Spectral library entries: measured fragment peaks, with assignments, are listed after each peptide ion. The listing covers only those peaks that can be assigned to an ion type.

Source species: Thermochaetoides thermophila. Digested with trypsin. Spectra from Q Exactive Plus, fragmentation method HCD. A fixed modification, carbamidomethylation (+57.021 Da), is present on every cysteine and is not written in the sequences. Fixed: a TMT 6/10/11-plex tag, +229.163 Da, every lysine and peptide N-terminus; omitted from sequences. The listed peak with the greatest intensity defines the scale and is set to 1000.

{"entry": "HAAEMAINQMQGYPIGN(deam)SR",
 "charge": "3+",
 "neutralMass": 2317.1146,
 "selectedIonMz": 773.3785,
 "mzs": [101.071, 110.071, 136.075, 175.119, 230.170, 243.108, 262.150, 319.675, 385.195, 420.714, 434.199, 509.303, 534.277, 598.307, 638.347, 644.334, 769.385, 807.398, 840.421, 864.419, 953.508, 975.448, 992.477, 1067.550, 1123.517, 1195.605, 1365.613],
 "intensities": [139, 144, 166, 265, 707, 194, 1000, 285, 444, 513, 152, 108, 124, 252, 429, 724, 307, 105, 905, 433, 391, 164, 281, 195, 232, 138, 109],
 "assignment": ["imm. Q", "imm. H", "imm. Y", "y1", "whole tag", "NQ internal", "y2", "b4++", "b5++", "b6++", "y4", "b3", "b8++", "b9++", "b4", "y6", "b5", "y7", "b6", "y8", "b7", "y9-NH3", "y9", "b8", "y10", "b9", "y12"]}
Conf.: 0.98

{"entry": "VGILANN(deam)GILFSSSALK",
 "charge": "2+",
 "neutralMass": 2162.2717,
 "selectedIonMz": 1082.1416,
 "mzs": [120.080, 230.169, 301.242, 329.237, 376.274, 386.259, 471.347, 489.358, 499.343, 560.394, 584.435, 612.427, 647.428, 683.464, 734.460, 797.508, 821.492, 912.533, 968.559, 969.557, 1064.628, 1073.134, 1073.632, 1195.724, 1251.747, 1342.788, 1366.782, 1429.823, 1430.821, 1480.821, 1481.819, 1551.851, 1664.939],
 "intensities": [75, 1000, 279, 355, 964, 474, 277, 407, 730, 215, 68, 651, 182, 314, 233, 208, 473, 760, 359, 454, 74, 180, 470, 266, 583, 119, 144, 69, 75, 162, 162, 167, 113],
 "assignment": ["imm. F", "whole tag", "a1", "b1", "y1", "b2", "a3", "y2", "b3", "y3", "a4", "b4", "y4", "b5", "y5", "b6", "y6", "b7", "y7", "b8", "b9-H2O", "parent-H2O++", "parent-NH3++", "b10", "y10", "b11", "y11", "b12", "b12 iso1", "y12", "y12 iso1", "y13", "y14"]}
Conf.: 0.99

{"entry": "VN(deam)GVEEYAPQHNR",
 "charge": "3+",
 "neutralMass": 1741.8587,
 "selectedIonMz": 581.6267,
 "mzs": [102.055, 110.071, 136.075, 175.119, 198.123, 226.118, 230.170, 241.081, 259.092, 289.161, 326.169, 329.237, 361.687, 409.192, 426.220, 444.265, 501.286, 537.251, 554.279, 572.361, 600.354, 634.304, 651.331, 701.402, 722.367, 729.397, 830.444, 840.427, 858.439, 885.431, 993.510, 1014.475, 1021.503, 1092.541, 1143.518],
 "intensities": [102, 60, 529, 52, 17, 32, 88, 38, 52, 49, 279, 34, 66, 28, 147, 79, 197, 25, 100, 85, 374, 76, 1000, 42, 254, 452, 76, 19, 855, 158, 44, 66, 183, 94, 17],
 "assignment": ["imm. E", "imm. H", "imm. Y", "y1", "PQ-CO internal", "PQ internal", "whole tag", "EE-H2O internal", "EE internal", "y2", "y5++", "b1", "y6++", "y3-NH3", "y3", "b2", "b3", "y4-NH3", "y4", "a4", "b4", "y5-NH3", "y5", "a5", "y6", "b5", "a6", "b6-H2O", "b6", "y7", "a7", "y8", "b7", "b8", "y9"]}
Conf.: 0.99